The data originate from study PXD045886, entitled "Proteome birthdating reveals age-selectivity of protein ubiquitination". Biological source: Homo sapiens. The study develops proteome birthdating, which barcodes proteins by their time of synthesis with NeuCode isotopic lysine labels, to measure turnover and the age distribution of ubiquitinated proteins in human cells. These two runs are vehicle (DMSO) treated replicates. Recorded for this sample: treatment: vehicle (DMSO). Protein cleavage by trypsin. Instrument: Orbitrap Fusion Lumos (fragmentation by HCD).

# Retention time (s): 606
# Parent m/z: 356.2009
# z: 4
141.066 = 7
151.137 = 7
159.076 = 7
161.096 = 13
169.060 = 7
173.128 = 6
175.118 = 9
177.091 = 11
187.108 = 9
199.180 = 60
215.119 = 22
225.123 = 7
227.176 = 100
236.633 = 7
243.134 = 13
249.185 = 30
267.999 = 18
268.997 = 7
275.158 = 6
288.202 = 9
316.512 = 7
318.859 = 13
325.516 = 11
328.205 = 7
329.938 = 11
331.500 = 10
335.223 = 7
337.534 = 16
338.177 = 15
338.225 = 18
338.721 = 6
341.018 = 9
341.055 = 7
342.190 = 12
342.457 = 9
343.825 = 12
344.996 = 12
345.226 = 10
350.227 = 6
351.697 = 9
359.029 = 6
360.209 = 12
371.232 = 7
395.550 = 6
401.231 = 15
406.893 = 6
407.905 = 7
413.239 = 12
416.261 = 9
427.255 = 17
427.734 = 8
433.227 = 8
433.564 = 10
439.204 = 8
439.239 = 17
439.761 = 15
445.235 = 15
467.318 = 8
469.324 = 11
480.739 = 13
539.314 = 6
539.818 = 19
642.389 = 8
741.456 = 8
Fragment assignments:
151.137 → y1 +K[Label:2H(4)]
335.223 → y3 +PS
642.389 → y6 +GIH
741.456 → y7 +V
371.232 → y7(2+)
439.761 → y8(2+) +H
539.818 → y10(2+) +TV
360.209 → y10(3+)
395.550 → b12(3+)
169.060 → b2-NH3
351.697 → prec-H2O(4+)
Rank 1: ANGTTVHVGIHPSK[Label:2H(4)] [0.85]
Mods: a SILAC label on K14
Formula: C61H96[2H]4N20O19
Calculated monoisotopic mass: 1420.7725 Da
Mass error: +1.4 ppm
Share of listed intensity explained: 13%
Backbone bonds with an ion: 7 of 13
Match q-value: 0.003
Measured neutral mass: 1420.774 Da
Order not fixed by the main ion series: A1-T4, T5-V6, G9-H11